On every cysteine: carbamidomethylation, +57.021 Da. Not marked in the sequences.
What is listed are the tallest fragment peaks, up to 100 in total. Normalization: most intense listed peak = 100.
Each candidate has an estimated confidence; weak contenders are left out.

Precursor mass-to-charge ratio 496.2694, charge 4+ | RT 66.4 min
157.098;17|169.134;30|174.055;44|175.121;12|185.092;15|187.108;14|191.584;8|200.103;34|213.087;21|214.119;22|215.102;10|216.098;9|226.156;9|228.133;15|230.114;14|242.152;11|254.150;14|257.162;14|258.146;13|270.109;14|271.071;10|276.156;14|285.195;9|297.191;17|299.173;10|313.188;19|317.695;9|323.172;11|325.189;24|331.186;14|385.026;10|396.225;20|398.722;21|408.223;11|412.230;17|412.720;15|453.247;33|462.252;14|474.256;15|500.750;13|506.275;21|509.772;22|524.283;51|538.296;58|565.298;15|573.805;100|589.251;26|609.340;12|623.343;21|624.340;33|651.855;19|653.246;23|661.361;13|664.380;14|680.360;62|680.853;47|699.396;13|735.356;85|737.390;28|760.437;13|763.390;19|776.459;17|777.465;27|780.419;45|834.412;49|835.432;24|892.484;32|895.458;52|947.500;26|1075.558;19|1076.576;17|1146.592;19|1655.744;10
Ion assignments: y3 (412.230); y6 (735.356); y7 (834.412); y8 (947.500); y8^2 (474.256); y9^2 (509.772); y10 (1075.558); y10^2 (538.296); y11 (1146.592); y11^2 (573.805); y13^2 (651.855); b4 (325.189); b6 (453.247); b7 (524.283); b8 (623.343); b9 (680.360); b10 (737.390); y2-H2O (257.162); y2-NH3 (258.146); y11-NH3^2 (565.298); b7-H2O (506.275); a4 (297.191); precursor^3 (661.361); internal VG (157.098); internal GAA (200.103); internal VGG (214.119); internal VGA (228.133); internal AAV (242.152); internal GPV (254.150); internal VGAA (299.173); internal VGGV (313.188); internal PVGAA (396.225)
Assignment: AGPVGAAVGGVAGALVGHEHQK (99%)
Formula: C86H140N28O26
Calculated mass: 1981.0494 Da
Mass error: -0.4 ppm
Cleavages seen: 13 of 21

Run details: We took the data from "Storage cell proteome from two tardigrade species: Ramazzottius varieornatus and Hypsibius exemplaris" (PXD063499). Species listed for the study: Ramazzottius varieornatus and Hypsibius exemplaris. Conditions of this sample: material: storage cells; treatment: starved 48 h. Protein digestion was performed with trypsin. Acquired on Orbitrap Exploris 480 with HCD.